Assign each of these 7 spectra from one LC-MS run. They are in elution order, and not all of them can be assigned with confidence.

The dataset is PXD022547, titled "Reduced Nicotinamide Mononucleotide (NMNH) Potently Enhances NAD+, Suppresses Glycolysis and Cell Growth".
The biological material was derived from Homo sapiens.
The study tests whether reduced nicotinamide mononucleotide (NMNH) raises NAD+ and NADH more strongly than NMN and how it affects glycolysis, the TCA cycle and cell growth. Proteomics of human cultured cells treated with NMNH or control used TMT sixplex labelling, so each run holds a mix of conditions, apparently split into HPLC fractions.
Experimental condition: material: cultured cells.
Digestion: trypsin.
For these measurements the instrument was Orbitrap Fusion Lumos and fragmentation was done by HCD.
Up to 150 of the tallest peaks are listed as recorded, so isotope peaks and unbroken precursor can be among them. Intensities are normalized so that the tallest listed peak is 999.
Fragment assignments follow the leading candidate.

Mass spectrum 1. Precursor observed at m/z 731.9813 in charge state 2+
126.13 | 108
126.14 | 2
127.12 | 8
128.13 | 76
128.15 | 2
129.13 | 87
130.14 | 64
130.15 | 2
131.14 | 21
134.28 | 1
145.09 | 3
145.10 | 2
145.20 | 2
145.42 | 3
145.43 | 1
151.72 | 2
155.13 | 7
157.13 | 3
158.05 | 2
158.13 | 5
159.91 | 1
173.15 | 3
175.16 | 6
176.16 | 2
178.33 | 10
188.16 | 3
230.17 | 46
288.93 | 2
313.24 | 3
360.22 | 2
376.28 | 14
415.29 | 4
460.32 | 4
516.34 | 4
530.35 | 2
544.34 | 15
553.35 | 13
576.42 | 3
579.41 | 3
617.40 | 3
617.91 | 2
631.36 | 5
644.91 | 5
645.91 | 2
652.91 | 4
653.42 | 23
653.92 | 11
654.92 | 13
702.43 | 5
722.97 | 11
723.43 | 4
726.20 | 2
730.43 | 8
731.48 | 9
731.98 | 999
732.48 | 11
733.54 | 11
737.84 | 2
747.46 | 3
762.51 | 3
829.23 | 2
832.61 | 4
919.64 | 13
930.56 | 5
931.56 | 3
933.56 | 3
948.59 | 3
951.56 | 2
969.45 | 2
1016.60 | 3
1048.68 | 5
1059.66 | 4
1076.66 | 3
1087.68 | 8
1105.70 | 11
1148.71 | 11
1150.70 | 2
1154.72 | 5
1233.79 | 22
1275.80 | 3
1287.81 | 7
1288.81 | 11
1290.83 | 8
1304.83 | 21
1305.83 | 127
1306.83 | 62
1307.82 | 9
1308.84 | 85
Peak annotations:
m/z 376.28: y1 +K[TMT6plex]
m/z 832.61: y3 +VK[TMT6plex]
m/z 919.64: y4 +S
m/z 460.32: y4^2
m/z 1048.68: y5 +E
m/z 1105.70: y6 +G
m/z 553.35: y6^2
m/z 415.29: b2 +[TMT6plex]-KG
m/z 544.34: b3 +E
m/z 631.36: b4 +S
m/z 1087.68: b6 +VK[TMT6plex]
m/z 516.34: a3
m/z 722.97: precursor-H2O^2
m/z 731.98: precursor^2
m/z 230.17: intact tag
m/z 126.13: reporter
m/z 127.12: reporter
m/z 128.13: reporter
m/z 129.13: reporter
m/z 130.14: reporter
m/z 131.14: reporter
m/z 732.48: precursor^2+i
Assignment: [TMT6plex]-KGESVK[TMT6plex]K[TMT6plex]
Match confidence: doubtful, 25%
Close rivals: K[TMT6plex]GESVK[TMT6plex]K[TMT6plex] (doubtful, 15%)
These differ only in where the modification sits.

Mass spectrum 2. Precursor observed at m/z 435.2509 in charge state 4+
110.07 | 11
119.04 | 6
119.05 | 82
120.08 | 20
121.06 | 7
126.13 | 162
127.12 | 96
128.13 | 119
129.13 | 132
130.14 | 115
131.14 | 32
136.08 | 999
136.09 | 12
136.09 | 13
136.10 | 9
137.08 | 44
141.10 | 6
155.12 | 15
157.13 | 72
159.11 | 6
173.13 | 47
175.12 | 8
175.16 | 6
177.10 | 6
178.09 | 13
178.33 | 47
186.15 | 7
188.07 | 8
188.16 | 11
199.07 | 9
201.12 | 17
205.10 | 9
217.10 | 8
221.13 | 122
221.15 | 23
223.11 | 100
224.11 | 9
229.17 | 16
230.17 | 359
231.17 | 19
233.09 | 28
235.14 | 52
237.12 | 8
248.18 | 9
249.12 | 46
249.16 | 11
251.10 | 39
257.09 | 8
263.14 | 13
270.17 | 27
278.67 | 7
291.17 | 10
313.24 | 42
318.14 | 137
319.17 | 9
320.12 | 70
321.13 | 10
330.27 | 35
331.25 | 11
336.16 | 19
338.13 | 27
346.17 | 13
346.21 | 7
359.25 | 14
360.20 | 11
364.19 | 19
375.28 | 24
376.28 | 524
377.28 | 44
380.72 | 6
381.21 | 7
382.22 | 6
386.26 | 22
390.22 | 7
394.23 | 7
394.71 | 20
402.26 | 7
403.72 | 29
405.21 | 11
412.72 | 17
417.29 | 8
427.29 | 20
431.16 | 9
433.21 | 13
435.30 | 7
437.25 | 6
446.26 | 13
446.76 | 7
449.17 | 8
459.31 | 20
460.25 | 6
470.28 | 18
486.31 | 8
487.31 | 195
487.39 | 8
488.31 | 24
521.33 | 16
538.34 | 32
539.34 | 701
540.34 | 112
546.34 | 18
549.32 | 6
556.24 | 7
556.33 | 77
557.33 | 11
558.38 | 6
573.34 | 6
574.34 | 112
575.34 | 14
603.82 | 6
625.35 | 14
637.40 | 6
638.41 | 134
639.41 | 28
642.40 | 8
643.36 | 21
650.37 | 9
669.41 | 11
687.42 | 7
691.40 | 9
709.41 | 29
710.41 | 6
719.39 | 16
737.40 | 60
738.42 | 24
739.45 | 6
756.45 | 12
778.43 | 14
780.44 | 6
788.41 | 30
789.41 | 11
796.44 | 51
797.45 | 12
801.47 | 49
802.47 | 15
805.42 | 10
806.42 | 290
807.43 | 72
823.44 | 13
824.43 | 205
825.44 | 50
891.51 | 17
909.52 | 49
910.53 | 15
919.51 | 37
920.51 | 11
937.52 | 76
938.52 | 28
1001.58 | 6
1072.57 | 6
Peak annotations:
m/z 376.28: y1 +K[TMT6plex]
m/z 539.34: y2 +Y
m/z 270.17: y2^2
m/z 638.41: y3 +V
m/z 801.47: y4 +Y
m/z 1001.58: y6 +SI
m/z 487.31: b2 +K[TMT6plex]E
m/z 574.34: b3 +S
m/z 737.40: b4 +Y
m/z 824.43: b5 +S
m/z 412.72: b5^2
m/z 937.52: b6 +I
m/z 359.25: y1-NH3
m/z 521.33: y2-H2O
m/z 470.28: b2-NH3
m/z 556.33: b3-H2O
m/z 278.67: b3-H2O^2
m/z 719.39: b4-H2O
m/z 360.20: b4-H2O^2
m/z 806.42: b5-H2O
m/z 403.72: b5-H2O^2
m/z 919.51: b6-H2O
m/z 460.25: b6-H2O^2
m/z 330.27: a1
m/z 459.31: a2
m/z 546.34: a3
m/z 709.41: a4
m/z 796.44: a5
m/z 909.52: a6
m/z 173.13: internal-SI-CO
m/z 201.12: internal-SI
m/z 223.11: internal-SY-CO
m/z 233.09: internal-SY-H2O
m/z 235.14: internal-YV-CO
m/z 251.10: internal-SY
m/z 263.14: internal-YV
m/z 320.12: internal-SYS-H2O
m/z 338.13: internal-SYS
m/z 346.17: internal-YSI-H2O
m/z 364.19: internal-YSI
m/z 136.08: Y immonium
m/z 230.17: intact tag
m/z 126.13: reporter
m/z 127.12: reporter
m/z 128.13: reporter
m/z 129.13: reporter
m/z 130.14: reporter
m/z 131.14: reporter
m/z 224.11: internal-SY-CO+i
m/z 231.17: intact tag+i
m/z 321.13: internal-SYS-H2O+i
m/z 377.28: y1+i
m/z 488.31: b2+i
m/z 540.34: y2+i
m/z 557.33: b3-H2O+i
m/z 575.34: b3+i
m/z 639.41: y3+i
m/z 710.41: a4+i
m/z 797.45: a5+i
m/z 802.47: y4+i
m/z 807.43: b5-H2O+i
m/z 825.44: b5+i
m/z 910.53: a6+i
m/z 920.51: b6-H2O+i
m/z 938.52: b6+i
Assignment: K[TMT6plex]ESYSIYVYK[TMT6plex]
Match confidence: tentative, 60%
Close rivals: [TMT6plex]-KESYSIYVYK[TMT6plex] (doubtful, 35%)
These differ only in where the modification sits.

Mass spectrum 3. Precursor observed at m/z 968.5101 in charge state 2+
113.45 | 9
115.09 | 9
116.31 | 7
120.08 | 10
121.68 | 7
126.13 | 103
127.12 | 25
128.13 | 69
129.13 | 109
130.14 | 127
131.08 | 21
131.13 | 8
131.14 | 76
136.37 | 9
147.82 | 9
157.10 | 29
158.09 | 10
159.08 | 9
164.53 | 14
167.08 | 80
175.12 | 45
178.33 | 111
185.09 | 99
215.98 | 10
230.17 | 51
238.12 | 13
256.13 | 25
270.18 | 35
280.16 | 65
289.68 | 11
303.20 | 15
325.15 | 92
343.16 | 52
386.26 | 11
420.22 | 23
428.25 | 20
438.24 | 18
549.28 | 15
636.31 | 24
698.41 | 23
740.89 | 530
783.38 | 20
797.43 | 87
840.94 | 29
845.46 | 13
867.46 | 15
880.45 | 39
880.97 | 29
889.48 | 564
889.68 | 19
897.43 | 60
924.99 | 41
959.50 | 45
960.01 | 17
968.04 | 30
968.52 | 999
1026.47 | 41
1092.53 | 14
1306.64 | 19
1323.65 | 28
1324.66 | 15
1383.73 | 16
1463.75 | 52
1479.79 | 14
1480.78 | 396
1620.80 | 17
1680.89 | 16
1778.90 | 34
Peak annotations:
m/z 175.12: y1 +R
m/z 549.28: y4 +C[Carbamidomethyl]LT
m/z 636.31: y5 +S
m/z 783.38: y6 +F
m/z 897.43: y7 +N
m/z 1026.47: y8 +E
m/z 1383.73: y9 +K[TMT6plex]
m/z 1480.78: y10 +P
m/z 740.89: y10^2
m/z 797.43: y11^2 +I
m/z 1680.89: y12 +S
m/z 840.94: y12^2
m/z 889.48: y13^2 +P
m/z 924.99: y14^2 +A
m/z 159.08: b2 +SA
m/z 256.13: b3 +P
m/z 343.16: b4 +S
m/z 158.09: y1-NH3
m/z 1463.75: y10-NH3
m/z 880.97: y13-NH3^2
m/z 238.12: b3-H2O
m/z 325.15: b4-H2O
m/z 438.24: b5-H2O
m/z 959.50: precursor-H2O^2
m/z 968.52: precursor^2
m/z 157.10: internal-PS-CO
m/z 167.08: internal-PS-H2O
m/z 185.09: internal-PS
m/z 120.08: F immonium
m/z 230.17: intact tag
m/z 126.13: reporter
m/z 127.12: reporter
m/z 128.13: reporter
m/z 129.13: reporter
m/z 130.14: reporter
m/z 131.14: reporter
Assignment: SAPSIPK[TMT6plex]ENFSC[Carbamidomethyl]LTR
Match confidence: confident, 99%
Protein: Malate dehydrogenase, cytoplasmic (MDH1, P40925); Position in protein: 143-157

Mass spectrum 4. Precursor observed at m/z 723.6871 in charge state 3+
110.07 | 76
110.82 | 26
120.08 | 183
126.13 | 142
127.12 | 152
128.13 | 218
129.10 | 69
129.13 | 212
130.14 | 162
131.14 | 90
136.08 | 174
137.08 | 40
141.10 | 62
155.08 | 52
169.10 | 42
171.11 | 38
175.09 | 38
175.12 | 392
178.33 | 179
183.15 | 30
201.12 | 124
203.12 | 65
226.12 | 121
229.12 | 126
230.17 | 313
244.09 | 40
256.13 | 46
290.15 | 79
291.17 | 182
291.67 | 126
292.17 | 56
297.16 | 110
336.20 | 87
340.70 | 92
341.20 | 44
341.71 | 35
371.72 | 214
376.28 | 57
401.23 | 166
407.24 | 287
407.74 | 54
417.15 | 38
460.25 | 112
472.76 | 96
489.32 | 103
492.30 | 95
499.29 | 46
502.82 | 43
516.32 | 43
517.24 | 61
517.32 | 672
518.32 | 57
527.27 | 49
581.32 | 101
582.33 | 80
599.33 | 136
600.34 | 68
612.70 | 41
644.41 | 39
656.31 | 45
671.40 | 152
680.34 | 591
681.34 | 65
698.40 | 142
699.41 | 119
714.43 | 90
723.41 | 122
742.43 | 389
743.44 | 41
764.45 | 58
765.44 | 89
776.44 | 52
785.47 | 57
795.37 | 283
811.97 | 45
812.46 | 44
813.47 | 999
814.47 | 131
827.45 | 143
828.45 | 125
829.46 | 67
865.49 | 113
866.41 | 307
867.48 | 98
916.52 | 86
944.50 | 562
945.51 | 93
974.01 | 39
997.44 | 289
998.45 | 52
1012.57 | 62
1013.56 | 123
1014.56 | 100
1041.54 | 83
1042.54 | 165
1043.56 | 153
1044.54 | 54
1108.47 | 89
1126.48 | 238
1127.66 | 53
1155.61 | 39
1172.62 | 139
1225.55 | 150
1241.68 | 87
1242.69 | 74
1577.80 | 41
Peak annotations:
m/z 175.12: y1 +R
m/z 290.15: y2 +D
m/z 460.25: y4 +AV
m/z 680.34: y6 +GY
m/z 795.37: y7 +D
m/z 866.41: y8 +A
m/z 997.44: y9 +M
m/z 1126.48: y10 +E
m/z 1225.55: y11 +V
m/z 517.32: b2 +[TMT6plex]-SK[Lactyl]
m/z 671.40: b4 +PG
m/z 336.20: b4^2
m/z 742.43: b5 +A
m/z 371.72: b5^2
m/z 813.47: b6 +A
m/z 407.24: b6^2
m/z 944.50: b7 +M
m/z 472.76: b7^2
m/z 1172.62: b9 +VE
m/z 1108.47: y10-H2O
m/z 489.32: a2
m/z 785.47: a6
m/z 155.08: internal-PG
m/z 171.11: internal-AV
m/z 201.12: internal-VE-CO
m/z 226.12: internal-PGA
m/z 229.12: internal-VE
m/z 244.09: internal-ADG
m/z 297.16: internal-PGAA
m/z 136.08: Y immonium
m/z 230.17: intact tag
m/z 126.13: reporter
m/z 127.12: reporter
m/z 128.13: reporter
m/z 129.13: reporter
m/z 130.14: reporter
m/z 131.14: reporter
m/z 137.08: Y immonium+i
m/z 407.74: b6^2+i
m/z 518.32: b2+i
m/z 681.34: y6+i
m/z 814.47: b6+i
m/z 945.51: b7+i
m/z 998.45: y9+i
Assignment: [TMT6plex]-SK[Lactyl]PGAAMVEMADGYAVDR
Match confidence: leaning, 75%

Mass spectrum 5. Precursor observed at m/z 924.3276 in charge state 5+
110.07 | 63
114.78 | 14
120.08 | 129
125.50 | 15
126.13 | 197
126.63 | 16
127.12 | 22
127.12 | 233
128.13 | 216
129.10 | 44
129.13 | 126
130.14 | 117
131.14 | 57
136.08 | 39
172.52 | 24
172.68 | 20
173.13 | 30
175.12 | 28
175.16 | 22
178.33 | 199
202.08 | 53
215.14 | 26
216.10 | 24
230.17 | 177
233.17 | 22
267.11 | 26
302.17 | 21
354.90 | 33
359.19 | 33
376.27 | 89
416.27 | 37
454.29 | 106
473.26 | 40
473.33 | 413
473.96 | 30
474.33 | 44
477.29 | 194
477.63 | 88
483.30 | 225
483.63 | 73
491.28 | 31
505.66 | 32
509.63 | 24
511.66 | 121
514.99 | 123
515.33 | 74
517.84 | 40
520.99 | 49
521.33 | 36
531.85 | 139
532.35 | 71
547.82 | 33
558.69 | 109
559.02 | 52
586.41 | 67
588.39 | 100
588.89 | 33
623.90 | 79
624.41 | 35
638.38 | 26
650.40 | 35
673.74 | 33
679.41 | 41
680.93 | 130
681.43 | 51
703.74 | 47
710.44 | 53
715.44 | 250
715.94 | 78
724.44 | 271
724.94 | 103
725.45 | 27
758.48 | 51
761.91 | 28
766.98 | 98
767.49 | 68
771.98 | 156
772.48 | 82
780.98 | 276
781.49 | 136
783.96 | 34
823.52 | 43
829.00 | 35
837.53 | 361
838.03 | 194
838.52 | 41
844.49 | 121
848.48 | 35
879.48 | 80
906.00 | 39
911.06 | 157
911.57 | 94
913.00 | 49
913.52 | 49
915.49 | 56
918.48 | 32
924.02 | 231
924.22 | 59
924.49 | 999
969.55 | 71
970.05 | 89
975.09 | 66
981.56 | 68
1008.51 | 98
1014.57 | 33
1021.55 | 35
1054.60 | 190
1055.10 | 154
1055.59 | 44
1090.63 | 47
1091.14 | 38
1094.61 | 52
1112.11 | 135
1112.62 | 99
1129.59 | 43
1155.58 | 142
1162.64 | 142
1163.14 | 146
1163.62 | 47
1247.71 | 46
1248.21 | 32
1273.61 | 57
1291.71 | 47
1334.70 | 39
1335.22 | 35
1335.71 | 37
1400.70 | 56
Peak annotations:
m/z 376.27: y1 +K[TMT6plex]
m/z 473.33: y2 +P
m/z 586.41: y3 +L
m/z 715.44: y4 +E
m/z 844.49: y5 +E
m/z 981.56: y6 +H
m/z 491.28: y6^2
m/z 547.82: y7^2 +I
m/z 783.96: y9^2 +K[TMT6plex]D
m/z 848.48: y10^2 +E
m/z 913.00: y11^2 +E
m/z 969.55: y12^2 +I
m/z 1054.60: y14^2 +GI
m/z 1112.11: y15^2 +N[Deamidated]
m/z 1162.64: y16^2 +T
m/z 1247.71: y18^2 +GL
m/z 531.85: b6^2
m/z 354.90: b6^3
m/z 588.39: b7^2 +L
m/z 623.90: b8^2 +A
m/z 416.27: b8^3
m/z 680.93: b9^2 +N
m/z 454.29: b9^3
m/z 724.44: b10^2 +S
m/z 483.30: b10^3
m/z 780.98: b11^2 +I
m/z 520.99: b11^3
m/z 837.53: b12^2 +L
m/z 558.69: b12^3
m/z 911.06: b13^2 +F
m/z 975.09: b14^2 +Q
m/z 650.40: b14^3
m/z 679.41: b15^3 +S
m/z 1090.63: b17^2 +SG
m/z 715.94: b10-NH3^2
m/z 771.98: b11-H2O^2
m/z 829.00: b12-NH3^2
m/z 202.08: internal-NS
m/z 215.14: internal-LT
m/z 216.10: internal-QS
m/z 267.11: internal-HE
m/z 359.19: internal-SGLT
m/z 110.07: H immonium
m/z 120.08: F immonium
m/z 230.17: intact tag
m/z 126.13: reporter
m/z 127.12: reporter
m/z 128.13: reporter
m/z 129.13: reporter
m/z 130.14: reporter
m/z 131.14: reporter
m/z 474.33: y2+i
m/z 483.63: b10^3+i
m/z 521.33: b11^3+i
m/z 532.35: b6^2+i
m/z 559.02: b12^3+i
m/z 588.89: b7^2+i
m/z 624.41: b8^2+i
m/z 681.43: b9^2+i
m/z 724.94: b10^2+i
m/z 725.45: b10^2+2i
m/z 772.48: b11-H2O^2+i
m/z 781.49: b11^2+i
m/z 838.03: b12^2+i
m/z 838.52: b12^2+2i
m/z 911.57: b13^2+i
m/z 970.05: y12^2+i
m/z 1055.10: y14^2+i
m/z 1055.59: y14^2+2i
m/z 1091.14: b17^2+i
m/z 1112.62: y15^2+i
m/z 1163.14: y16^2+i
m/z 1248.21: y18^2+i
Assignment: [TMT6plex]-AIK[TMT6plex]GPHLANSILFQSSGLTN[Deamidated]GIIEEK[TMT6plex]DIHEELPK[TMT6plex] at M+1
Match confidence: fairly confident, 90%
Protein: Guanine nucleotide-binding protein-like 3 (GNL3, Q9BVP2); Position in protein: 442-475

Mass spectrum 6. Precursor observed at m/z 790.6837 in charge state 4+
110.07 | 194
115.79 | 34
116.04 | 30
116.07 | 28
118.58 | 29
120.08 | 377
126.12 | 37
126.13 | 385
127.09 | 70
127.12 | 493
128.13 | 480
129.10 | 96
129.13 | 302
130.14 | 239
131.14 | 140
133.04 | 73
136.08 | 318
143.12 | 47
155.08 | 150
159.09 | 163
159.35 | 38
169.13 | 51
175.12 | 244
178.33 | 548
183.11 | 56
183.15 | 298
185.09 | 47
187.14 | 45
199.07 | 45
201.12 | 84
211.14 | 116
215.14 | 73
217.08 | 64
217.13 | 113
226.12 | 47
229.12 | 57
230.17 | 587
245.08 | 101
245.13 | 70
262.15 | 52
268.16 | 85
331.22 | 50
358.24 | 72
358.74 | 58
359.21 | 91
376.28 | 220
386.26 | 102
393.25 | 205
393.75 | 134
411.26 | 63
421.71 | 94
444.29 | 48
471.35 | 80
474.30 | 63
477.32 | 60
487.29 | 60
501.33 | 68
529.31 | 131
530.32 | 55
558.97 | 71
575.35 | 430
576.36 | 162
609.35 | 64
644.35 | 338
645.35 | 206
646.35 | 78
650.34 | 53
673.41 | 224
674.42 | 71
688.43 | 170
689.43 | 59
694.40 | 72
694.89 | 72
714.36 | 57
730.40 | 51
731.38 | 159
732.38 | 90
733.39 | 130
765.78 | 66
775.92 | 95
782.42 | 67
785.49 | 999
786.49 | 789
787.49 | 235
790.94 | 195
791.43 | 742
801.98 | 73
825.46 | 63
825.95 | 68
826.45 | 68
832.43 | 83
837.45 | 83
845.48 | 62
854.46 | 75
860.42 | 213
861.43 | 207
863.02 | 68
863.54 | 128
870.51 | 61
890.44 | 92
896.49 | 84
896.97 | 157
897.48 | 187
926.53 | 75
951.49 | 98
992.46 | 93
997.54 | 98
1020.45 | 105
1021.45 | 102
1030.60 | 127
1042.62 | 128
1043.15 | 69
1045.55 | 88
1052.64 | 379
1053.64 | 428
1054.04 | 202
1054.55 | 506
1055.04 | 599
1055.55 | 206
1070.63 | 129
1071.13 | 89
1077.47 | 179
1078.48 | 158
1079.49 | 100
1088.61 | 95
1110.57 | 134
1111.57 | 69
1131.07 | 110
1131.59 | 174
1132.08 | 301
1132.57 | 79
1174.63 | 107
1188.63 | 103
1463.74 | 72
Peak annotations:
m/z 175.12: y1 +R
m/z 262.15: y2 +S
m/z 474.30: y4 +VL
m/z 575.35: y5 +T
m/z 688.43: y6 +I
m/z 785.49: y7 +P
m/z 393.25: y7^2
m/z 1052.64: y10 +PGI
m/z 863.02: y14^2
m/z 359.21: b1 +[TMT6plex]-E
m/z 529.31: b3 +GI
m/z 644.35: b4 +D
m/z 731.38: b5 +S
m/z 860.42: b6 +E
m/z 1020.45: b7 +C[Carbamidomethyl]
m/z 1077.47: b8 +G
m/z 896.49: b12^2
m/z 1054.04: b15^2 +LSD
m/z 1131.07: b17^2 +PG
m/z 245.13: y2-NH3
m/z 331.22: a1
m/z 501.33: a3
m/z 268.16: internal-PGI
m/z 411.26: internal-PITV
m/z 673.41: internal-K[TMT6plex]LSD
m/z 120.08: F immonium
m/z 133.04: C(cam) immonium
m/z 230.17: intact tag
m/z 126.12: reporter
m/z 126.13: reporter
m/z 127.12: reporter
m/z 128.13: reporter
m/z 129.13: reporter
m/z 130.14: reporter
m/z 131.14: reporter
m/z 393.75: y7^2+i
m/z 530.32: b3+i
m/z 576.36: y5+i
m/z 645.35: b4+i
m/z 646.35: b4+2i
m/z 674.42: internal-K[TMT6plex]LSD+i
m/z 689.43: y6+i
m/z 732.38: b5+i
m/z 786.49: y7+i
m/z 787.49: y7+2i
m/z 1021.45: b7+i
m/z 1053.64: y10+i
m/z 1054.55: b15^2+i
m/z 1055.04: b15^2+2i
m/z 1055.55: b15^2+3i
m/z 1078.48: b8+i
m/z 1079.49: b8+2i
Assignment: [TMT6plex]-EGIDSEC[Carbamidomethyl]GPFIK[TMT6plex]LSDPGIPITVLSR at M+1
Match confidence: confident, 99%
Protein: Tyrosine-protein kinase JAK1 (JAK1, P23458); Position in protein: 725-749

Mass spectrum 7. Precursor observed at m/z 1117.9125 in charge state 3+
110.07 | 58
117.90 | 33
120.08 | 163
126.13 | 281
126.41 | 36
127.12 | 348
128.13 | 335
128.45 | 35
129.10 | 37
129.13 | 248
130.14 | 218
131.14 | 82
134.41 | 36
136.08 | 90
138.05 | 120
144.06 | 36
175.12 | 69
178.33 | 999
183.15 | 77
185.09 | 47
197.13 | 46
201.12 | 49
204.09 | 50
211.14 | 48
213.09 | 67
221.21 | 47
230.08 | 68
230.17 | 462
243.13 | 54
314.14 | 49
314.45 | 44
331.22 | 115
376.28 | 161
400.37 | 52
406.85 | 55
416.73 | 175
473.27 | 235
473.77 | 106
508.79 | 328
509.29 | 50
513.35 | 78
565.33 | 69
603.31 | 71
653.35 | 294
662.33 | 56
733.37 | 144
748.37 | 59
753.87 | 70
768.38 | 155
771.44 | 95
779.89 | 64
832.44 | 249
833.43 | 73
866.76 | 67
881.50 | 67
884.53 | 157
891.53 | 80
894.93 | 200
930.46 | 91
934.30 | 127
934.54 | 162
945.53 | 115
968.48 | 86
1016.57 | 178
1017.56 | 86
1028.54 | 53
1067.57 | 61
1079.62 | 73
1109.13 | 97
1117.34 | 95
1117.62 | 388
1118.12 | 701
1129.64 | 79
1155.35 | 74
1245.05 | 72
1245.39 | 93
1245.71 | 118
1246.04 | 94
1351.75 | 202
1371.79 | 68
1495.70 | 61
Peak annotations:
m/z 175.12: y1 +R
m/z 653.35: y6
m/z 768.38: y7 +N[Deamidated]
m/z 968.48: y9 +SL
m/z 1067.57: y10 +V
m/z 662.33: b4
m/z 733.37: b5 +A
m/z 832.44: b6 +V
m/z 945.53: b7 +I
m/z 1016.57: b8 +A
m/z 1129.64: b9 +L
m/z 1371.79: b11 +LE
m/z 314.14: internal-TPD
m/z 110.07: H immonium
m/z 230.17: intact tag
m/z 126.13: reporter
m/z 127.12: reporter
m/z 128.13: reporter
m/z 129.13: reporter
m/z 130.14: reporter
m/z 131.14: reporter
m/z 1017.56: b8+i
Assignment: [TMT6plex]-M[Oxidation]GVEAVIALLEATPDTPAC[Carbamidomethyl]VVSLN[Deamidated]GNHAVR at M+1
Match confidence: fairly confident, 90%
Protein: ATP-dependent 6-phosphofructokinase, platelet type (PFKP, Q01813); Position in protein: 325-354